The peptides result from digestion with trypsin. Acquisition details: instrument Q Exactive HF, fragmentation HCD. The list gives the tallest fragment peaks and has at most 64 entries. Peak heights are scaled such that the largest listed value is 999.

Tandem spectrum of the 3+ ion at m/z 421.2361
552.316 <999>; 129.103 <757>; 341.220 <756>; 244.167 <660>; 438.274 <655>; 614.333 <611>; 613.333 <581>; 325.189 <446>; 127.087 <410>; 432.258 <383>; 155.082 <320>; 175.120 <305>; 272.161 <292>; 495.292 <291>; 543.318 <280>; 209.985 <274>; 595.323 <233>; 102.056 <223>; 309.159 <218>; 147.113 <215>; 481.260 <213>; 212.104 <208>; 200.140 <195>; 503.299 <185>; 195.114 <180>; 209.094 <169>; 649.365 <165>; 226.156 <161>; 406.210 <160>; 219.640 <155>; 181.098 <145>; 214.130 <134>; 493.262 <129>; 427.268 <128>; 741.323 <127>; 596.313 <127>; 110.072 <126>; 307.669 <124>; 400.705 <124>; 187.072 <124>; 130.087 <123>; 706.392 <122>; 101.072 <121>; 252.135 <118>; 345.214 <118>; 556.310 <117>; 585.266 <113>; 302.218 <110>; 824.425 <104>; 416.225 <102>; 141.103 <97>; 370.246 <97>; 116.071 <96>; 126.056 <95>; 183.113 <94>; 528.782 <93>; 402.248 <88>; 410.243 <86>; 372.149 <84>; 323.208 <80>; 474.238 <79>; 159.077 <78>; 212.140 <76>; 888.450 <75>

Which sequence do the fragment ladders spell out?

A neutral mass of 1260.686 Da follows from the precursor at m/z 421.2361 with charge 3+.

y-ion series, C-terminus onward, starting at 19.018 (water plus a proton):
y1 147.113: +128.095 = K
y2 244.167: +97.054 = P
y3 341.220: +97.053 = P
y4 438.274: +97.054 = P
y5 495.292: +57.018 = G
y6 552.316: +57.024 = G
y7 649.365: +97.049 = P
y8 706.392: +57.027 = G
MH+ - last y ion: 555.30 = a gap, left open

For the b series, read from the N-terminus and start from a proton (1.007):
b ion 370.246: +369.239 = a gap, left open
b ion 427.268: +57.022 = G
b ion 556.310: +129.042 = E
b ion 613.333: +57.023 = G
b ion 824.425: +211.092 = a gap that may be N + P (this step gives no order)

Reading, N- to C-terminus: (369.239 Da)GEGPGGPPPK (unresolved stretches are given as masses).

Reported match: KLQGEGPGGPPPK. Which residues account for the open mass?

Gap 369.239 -> KLQ (369.238)
The peptide's calculated mass is 1260.683 Da.

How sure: very high
Matched peaks:
imm Q	101.072
imm E	102.056
internal GP-28	127.087
y1-18	129.103
y1-17	130.087
y1	147.113
internal GP	155.082
internal GE-28	159.077
internal GE	187.072
internal PP	195.114
internal GPG	212.104
y4^2+	219.640
y2-18	226.156
y2	244.167
internal GPP	252.135
internal PGGP	309.159
y3-18	323.208
y7^2+	325.189
y3	341.220
b3	370.246
internal PGGPP	406.210
b4-17	410.243
b4	427.268
y4	438.274
y5	495.292
y6	552.316
b5	556.310
b6-18	595.323
b6	613.333
y7	649.365
y8	706.392
b9	824.425